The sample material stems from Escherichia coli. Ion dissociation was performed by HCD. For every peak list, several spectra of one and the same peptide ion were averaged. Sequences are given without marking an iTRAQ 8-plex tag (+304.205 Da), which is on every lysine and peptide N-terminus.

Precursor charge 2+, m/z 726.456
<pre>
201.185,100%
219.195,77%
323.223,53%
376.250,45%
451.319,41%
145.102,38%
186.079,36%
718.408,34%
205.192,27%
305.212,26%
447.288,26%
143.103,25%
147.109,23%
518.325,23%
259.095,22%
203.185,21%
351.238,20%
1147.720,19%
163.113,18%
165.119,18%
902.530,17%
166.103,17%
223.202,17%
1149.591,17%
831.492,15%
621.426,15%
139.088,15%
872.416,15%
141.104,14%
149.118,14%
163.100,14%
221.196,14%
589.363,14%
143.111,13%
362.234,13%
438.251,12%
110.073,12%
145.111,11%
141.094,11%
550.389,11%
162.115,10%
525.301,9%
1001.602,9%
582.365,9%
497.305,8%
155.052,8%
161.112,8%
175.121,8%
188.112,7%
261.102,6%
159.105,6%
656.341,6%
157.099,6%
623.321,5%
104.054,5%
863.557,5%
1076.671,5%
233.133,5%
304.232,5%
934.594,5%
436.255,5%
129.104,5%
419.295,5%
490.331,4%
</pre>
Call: AAAAEIAVK 99%
Modifications: only the fixed ones
Elemental formula: C51[13C]14H114N16[15N]2O18
Calculated mass: 1450.8969 Da
Intensity explained: 27%
Backbone bonds with an ion: 8 of 8
From protein: O-acetyl-ADP-ribose deacetylase (ymdB, P0A8D6)
Location: 131-139
Organism: Escherichia coli
Identified fragments:
mz,ion
451.319,y1
550.389,y2
621.426,y3
863.557,y5
934.594,y6
1076.671,y8
376.250,b1
447.288,b2
518.325,b3
589.363,b4
718.408,b5
831.492,b6
902.530,b7
1001.602,b8
419.295,a2
490.331,a3
305.212,whole tag